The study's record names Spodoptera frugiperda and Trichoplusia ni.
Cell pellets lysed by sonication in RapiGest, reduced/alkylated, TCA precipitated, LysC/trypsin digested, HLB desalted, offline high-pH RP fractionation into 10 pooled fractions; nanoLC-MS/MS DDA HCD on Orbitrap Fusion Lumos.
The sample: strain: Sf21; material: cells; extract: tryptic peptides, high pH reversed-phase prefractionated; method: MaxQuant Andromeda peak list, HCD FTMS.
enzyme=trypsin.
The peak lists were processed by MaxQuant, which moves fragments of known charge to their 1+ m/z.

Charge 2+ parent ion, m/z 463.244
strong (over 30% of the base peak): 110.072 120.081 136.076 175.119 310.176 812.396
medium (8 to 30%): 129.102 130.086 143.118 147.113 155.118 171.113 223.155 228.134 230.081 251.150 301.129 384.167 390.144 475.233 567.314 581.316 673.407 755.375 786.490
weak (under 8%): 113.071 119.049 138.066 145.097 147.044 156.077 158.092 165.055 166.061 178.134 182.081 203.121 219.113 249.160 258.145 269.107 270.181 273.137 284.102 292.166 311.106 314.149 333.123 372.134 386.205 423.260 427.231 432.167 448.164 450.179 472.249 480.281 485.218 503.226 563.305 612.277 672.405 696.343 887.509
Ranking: {"IGGMSGIYK": "secure, 99%"}
Modified residues: none; Monoisotopic mass: 924.4739 Da; Matched intensity: 40%; Cleavages seen: 8 of 8; Precursor neutral mass: 924.473 Da; Residues whose order the peaks leave open: none
Interpreted peaks:
129.102 → y1-H2O
130.086 → y1-NH3
136.076 → imm Y
143.118 → a2
147.113 → y1
171.113 → b2
228.134 → b3
258.145 → int(SGI)
292.166 → y2-H2O
310.176 → y2
333.123 → int(GGMS)
423.260 → y3
475.233 → a6
480.281 → y4
485.218 → b6-H2O
503.226 → b6
567.314 → y5
755.375 → y7
812.396 → y8